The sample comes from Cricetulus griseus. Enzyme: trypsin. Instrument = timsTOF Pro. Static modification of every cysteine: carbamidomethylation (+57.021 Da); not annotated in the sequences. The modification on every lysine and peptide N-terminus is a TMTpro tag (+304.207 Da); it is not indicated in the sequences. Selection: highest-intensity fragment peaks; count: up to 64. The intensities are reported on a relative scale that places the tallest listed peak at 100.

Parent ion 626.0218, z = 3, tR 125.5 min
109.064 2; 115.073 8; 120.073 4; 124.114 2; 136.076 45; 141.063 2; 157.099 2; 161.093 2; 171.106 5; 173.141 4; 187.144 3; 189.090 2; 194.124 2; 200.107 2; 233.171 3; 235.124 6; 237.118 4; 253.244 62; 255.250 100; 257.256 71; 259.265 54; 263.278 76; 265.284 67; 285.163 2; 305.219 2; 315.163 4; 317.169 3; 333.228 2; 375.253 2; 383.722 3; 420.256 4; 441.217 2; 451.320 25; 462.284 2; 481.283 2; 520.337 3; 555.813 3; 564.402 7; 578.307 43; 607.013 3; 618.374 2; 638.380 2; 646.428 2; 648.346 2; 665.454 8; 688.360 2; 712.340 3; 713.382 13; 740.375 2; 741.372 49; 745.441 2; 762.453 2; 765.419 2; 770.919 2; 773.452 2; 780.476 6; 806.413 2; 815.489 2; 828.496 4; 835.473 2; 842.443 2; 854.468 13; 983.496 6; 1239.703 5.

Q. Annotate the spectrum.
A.
- imm Y, 136.076
- y3++, 333.228
- y1+, 451.320
- y2+, 564.402
- b3+, 578.307
- y3+, 665.454
- b4+, 741.372
- y4+, 780.476
- b6+, 983.496

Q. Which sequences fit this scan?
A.
* ASDYLELDTIK 99%

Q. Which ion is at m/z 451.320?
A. Identity of m/z 451.320: y1+ - the last residue (K), charge 1+.

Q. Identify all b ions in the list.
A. b3, b4 and b6.

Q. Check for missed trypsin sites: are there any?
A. No, none.